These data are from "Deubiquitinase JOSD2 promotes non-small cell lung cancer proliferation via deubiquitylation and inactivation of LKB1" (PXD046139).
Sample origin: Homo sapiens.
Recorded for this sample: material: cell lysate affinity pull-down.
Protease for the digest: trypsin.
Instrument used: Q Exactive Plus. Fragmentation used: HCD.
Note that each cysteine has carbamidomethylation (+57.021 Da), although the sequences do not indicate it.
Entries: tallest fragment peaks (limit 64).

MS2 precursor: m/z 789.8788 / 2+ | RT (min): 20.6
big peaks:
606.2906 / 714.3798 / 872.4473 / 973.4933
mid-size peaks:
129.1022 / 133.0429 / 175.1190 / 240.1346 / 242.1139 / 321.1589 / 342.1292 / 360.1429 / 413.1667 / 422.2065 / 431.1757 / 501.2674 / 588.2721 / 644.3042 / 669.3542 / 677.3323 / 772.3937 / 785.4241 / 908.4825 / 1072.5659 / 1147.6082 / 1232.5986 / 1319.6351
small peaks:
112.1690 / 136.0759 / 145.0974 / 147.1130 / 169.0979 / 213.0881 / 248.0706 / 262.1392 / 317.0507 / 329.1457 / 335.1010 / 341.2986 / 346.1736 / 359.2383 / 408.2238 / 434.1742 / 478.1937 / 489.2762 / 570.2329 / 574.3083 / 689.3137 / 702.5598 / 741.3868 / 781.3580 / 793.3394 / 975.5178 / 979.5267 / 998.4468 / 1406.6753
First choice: ATSSCVTSAPEEALR
Certainty: 0.99
Chemical formula: C63H107N19O26S | Calculated mass: 1577.7355 Da | Intensity explained: 44% | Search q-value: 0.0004 | Protein: Microcephalin (MCPH1, Q8NEM0)
Identified fragments:
133.0429	immonium C(cam)
145.0974	a_2
169.0979	int AP
175.1190	y_1
242.1139	b_3-H2O
248.0706	int SC
329.1457	b_4-H2O
335.1010	int SSC
359.2383	y_3
434.1742	int SSCV
714.3798	y_6
781.3580	precursor-NH3 2+
785.4241	y_7
872.4473	y_8
973.4933	y_9
1072.5659	y_10
1232.5986	y_11
1319.6351	y_12
1406.6753	y_13